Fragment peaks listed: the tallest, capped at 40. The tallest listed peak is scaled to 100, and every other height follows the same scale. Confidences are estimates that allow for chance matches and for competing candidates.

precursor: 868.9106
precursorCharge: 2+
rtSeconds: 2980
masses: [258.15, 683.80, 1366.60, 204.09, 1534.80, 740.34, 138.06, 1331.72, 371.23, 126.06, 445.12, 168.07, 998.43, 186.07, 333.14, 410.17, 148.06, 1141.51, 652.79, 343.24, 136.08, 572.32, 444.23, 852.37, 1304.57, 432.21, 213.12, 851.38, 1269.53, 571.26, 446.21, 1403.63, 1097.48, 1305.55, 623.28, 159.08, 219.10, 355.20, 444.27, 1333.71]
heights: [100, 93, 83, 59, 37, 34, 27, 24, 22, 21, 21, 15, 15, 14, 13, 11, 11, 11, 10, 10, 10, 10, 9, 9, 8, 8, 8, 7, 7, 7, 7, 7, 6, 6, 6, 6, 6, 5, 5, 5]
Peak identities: 998.43 y10 | 1097.48 y11 +V | 1366.60 y14 +PGD | 683.80 y14^2 | 740.34 y15^2 +L | 159.08 b2 +TG | 258.15 b3 +V | 371.23 b4 +L | 432.21 y4-18 | 343.24 a4
Candidate sequences:
- TGVLPGDVSDSATSDSTK [0.90]
PTMs: none; Precursor error: -2.6 ppm; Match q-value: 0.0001; Residues the ladder does not order: T1-G2, P5-D7, S9-K18

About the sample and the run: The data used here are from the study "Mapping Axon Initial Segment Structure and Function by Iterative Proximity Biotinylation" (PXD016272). Sample species: Rattus norvegicus. enzyme=trypsin. Fragmentation | HCD.